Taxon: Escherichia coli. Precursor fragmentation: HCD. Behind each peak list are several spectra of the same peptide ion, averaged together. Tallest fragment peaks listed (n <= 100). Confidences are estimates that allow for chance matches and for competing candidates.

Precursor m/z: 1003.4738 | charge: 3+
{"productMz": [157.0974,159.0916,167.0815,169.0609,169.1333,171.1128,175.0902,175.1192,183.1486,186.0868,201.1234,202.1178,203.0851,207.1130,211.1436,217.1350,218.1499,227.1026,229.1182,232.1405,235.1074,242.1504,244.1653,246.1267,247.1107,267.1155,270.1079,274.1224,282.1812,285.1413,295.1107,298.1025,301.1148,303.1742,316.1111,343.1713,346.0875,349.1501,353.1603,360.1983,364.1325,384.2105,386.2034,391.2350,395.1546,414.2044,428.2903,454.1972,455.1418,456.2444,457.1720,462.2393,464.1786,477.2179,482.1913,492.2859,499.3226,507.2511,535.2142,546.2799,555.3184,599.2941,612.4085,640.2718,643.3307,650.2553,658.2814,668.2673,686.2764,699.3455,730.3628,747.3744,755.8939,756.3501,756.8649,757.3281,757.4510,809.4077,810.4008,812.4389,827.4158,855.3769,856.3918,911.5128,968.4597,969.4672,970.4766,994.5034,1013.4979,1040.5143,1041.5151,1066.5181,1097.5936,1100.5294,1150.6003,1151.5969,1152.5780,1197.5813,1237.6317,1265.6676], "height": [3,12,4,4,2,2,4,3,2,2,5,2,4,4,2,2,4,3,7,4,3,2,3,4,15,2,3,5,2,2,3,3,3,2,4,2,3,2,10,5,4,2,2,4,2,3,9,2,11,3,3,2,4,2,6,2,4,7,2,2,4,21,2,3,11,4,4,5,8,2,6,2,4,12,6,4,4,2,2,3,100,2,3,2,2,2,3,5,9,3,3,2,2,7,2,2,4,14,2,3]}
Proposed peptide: TPM[+15.9949]DFVLWKM[+15.9949]SKEGEPSWPSPWGAGR
Confidence: 0.80
Other candidates: TPM[+15.9949]DFVLW[+15.9949]KMSKEGEPSWPSPWGAGR 0.10
Fragment annotation (best match): [(159.0916, "imm. W"), (171.1128, "a2+"), (175.1192, "y1+"), (186.0868, "internal GAG"), (227.1026, "internal EP"), (232.1405, "y2+"), (246.1267, "internal SW-CO"), (274.1224, "internal SW"), (298.1025, "internal EGE-H2O"), (303.1742, "y3+"), (316.1111, "internal EGE"), (343.1713, "y4-NH3+"), (360.1983, "y4+"), (507.2511, "y9++"), (546.2799, "y5+"), (599.2941, "y11++"), (643.3307, "y6+"), (730.3628, "y7+"), (809.4077, "y8-H2O+"), (810.4008, "y8-H2O+ iso1"), (827.4158, "y8+"), (1013.4979, "y9+"), (1100.5294, "y10+"), (1197.5813, "y11+")]